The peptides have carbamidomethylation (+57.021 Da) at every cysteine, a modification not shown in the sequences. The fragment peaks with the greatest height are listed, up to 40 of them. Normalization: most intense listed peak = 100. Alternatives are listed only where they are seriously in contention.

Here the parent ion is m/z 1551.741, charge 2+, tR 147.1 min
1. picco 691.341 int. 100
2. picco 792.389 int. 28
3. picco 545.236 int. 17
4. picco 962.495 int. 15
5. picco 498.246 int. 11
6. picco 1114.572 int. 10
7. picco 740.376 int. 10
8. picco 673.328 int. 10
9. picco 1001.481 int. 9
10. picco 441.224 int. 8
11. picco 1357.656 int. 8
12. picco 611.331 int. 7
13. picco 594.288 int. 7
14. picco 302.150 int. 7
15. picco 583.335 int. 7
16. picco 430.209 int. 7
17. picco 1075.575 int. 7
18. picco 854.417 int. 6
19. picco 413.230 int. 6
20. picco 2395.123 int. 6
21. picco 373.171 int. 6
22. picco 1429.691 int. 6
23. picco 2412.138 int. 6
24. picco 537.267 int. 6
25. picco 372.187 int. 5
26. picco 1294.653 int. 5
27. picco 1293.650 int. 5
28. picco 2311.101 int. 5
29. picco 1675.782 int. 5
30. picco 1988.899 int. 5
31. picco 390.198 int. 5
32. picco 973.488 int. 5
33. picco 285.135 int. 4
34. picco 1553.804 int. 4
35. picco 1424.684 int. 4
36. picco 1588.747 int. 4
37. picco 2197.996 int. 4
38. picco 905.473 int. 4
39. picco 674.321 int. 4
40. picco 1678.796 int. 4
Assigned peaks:
390.198	y3 +QDK
537.267	y4 +F
594.288	y5 +G
691.341	y6 +P
792.389	y7 +T
905.473	y8 +L
962.495	y9 +G
1075.575	y10 +L
1293.650	y12 +SM
1424.684	y13 +M
1988.899	y18
441.224	b4
498.246	b5 +G
611.331	b6 +I
740.376	b7 +E
854.417	b8 +N
1001.481	b9 +F
1114.572	b10 +I
1357.656	b12 +NE
1678.796	b15 +ASY
2197.996	b20
2311.101	b21 +L
2412.138	b22 +T
372.187	y3-H2O
373.171	y3-NH3
673.328	y6-H2O
674.321	y6-NH3
2395.123	b22-NH3
413.230	a4
583.335	a6
973.488	a9
285.135	internal-FH
302.150	internal-PGF
430.209	internal-PGFQ
545.236	internal-PGFQD
1294.653	y12 isotope
Sequence: GVFHGIENFINEASYMSMLGLTPGFQDK
Posterior probability: 0.99
Monoisotopic mass: 3101.4627 Da
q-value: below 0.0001
Measured neutral mass: 3101.467 Da
Residues the ladder does not order: G1-H4, N11-E12, A13-Y15, S17-M18, Q26-K28

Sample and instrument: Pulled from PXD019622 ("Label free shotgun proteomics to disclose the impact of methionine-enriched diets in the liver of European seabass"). Derived from Dicentrarchus labrax. Sample conditions: material: liver; time: 85 days of feeding. Protein digestion was performed with trypsin. Spectra from Q Exactive.